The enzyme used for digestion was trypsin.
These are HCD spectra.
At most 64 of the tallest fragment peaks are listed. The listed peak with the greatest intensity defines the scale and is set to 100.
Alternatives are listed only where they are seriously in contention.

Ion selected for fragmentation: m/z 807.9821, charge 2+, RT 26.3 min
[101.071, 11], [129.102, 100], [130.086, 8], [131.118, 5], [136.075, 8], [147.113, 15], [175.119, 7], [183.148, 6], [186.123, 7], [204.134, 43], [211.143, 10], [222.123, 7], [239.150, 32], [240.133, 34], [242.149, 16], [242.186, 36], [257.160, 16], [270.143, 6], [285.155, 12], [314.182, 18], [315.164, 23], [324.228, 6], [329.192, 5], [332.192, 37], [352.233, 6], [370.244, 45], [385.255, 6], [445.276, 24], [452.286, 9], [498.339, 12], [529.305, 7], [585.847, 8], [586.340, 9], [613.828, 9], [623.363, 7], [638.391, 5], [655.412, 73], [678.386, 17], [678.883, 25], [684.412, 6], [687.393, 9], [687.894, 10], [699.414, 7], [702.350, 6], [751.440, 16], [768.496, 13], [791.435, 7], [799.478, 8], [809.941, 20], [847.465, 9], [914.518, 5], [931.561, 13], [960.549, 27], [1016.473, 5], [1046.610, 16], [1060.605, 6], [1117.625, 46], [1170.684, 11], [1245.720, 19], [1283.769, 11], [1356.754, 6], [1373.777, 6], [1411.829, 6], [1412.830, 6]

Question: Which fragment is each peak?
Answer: 129.10 y1-H2O | 655.41 y6 | 1117.63 y10 | 370.24 b3 | 204.13 y2 | 332.19 y3 | 242.19 b2 | 960.55 b8 | 678.88 y12-NH3^2 | 445.28 y4 | 315.16 y3-NH3 | 1245.72 y11 | 314.18 y3-H2O | 678.39 y12-H2O^2 | 257.16 internal KQ | 751.44 y13^2 | 242.15 internal LQ | 147.11 y1 | 768.50 y7 | 931.56 y8 | 498.34 b4 | 101.07 imm(Q) | 1283.77 b11 | 1170.68 b10 | 687.89 y12^2+i | 211.14 internal LP | 452.29 internal PLLQ | 847.47 b7 | 687.39 y12^2 | 136.08 imm(Y) | 585.85 b10^2 | 130.09 y1-NH3 | 186.12 y2-H2O | 623.36 y11^2 | 529.31 b9^2 | 1356.75 y12-NH3 | 1373.78 y12 | 324.23 internal LPL | 183.15 internal LP-CO | 385.26 internal KQK | 1060.61 y9 | 1412.83 b12+i | 1411.83 b12 | 352.23 b3-H2O | 638.39 y6-NH3

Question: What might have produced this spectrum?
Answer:
- IKQKGEYLPLLQGK [almost certain]